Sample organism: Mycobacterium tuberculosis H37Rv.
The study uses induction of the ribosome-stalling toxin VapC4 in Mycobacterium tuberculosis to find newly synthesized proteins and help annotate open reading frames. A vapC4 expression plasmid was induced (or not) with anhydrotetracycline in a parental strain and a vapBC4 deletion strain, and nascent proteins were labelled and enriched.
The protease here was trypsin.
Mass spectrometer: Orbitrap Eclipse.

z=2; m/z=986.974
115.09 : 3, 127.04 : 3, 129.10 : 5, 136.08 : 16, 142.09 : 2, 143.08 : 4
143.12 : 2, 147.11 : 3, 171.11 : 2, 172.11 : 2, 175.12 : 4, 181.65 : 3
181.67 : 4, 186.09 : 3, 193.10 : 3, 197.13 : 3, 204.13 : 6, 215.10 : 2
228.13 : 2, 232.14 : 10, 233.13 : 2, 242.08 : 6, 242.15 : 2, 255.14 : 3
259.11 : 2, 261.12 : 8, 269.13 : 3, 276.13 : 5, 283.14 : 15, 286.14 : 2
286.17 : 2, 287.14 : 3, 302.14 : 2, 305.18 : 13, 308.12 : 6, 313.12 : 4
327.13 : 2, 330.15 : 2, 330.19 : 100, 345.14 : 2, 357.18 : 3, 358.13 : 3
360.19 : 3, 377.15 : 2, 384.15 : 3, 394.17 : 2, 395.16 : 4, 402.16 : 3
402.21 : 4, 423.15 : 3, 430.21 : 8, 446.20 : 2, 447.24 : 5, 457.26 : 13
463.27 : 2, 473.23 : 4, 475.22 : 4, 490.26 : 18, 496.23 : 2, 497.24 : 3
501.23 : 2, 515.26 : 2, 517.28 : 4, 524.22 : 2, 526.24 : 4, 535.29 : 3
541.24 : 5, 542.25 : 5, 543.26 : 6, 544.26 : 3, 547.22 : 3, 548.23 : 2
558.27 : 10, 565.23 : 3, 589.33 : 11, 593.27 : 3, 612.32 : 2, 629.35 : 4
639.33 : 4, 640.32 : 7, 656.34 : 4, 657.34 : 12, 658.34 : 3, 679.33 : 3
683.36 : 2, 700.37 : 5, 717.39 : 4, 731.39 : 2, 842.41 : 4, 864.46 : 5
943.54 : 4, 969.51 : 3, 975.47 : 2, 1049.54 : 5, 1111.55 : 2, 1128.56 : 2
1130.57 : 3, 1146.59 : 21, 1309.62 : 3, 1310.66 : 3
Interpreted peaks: 147.11 -> y1 +K, 204.13 -> y2 +G, 305.18 -> y3 +T, 490.26 -> y5 +GQ, 589.33 -> y6 +V, 717.39 -> y7 +Q, 864.46 -> y8 +F, 1049.54 -> y10 +GQ, 1146.59 -> y11 +P, 143.08 -> b2 +AA, 242.15 -> b3 +V, 357.18 -> b4 +D, 501.23 -> b6 +SG, 129.10 -> y1-H2O, 473.23 -> y5-NH3, 700.37 -> y7-NH3, 115.09 -> a2, 269.13 -> int(GQT-H2O), 283.14 -> int(PGQ), 287.14 -> int(GQT), 302.14 -> int(VDS), 308.12 -> int(SGY), 423.15 -> int(DSGY), 430.21 -> int(PGQF), 446.20 -> int(YPGQ), 558.27 -> int(PGQFQ), 136.08 -> imm(Y)
Potential peptides:
* AAVDSGYYPGQFQVGQTGK [high]
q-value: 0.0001; Species: Mycobacterium tuberculosis; Neutral mass: 1971.933 Da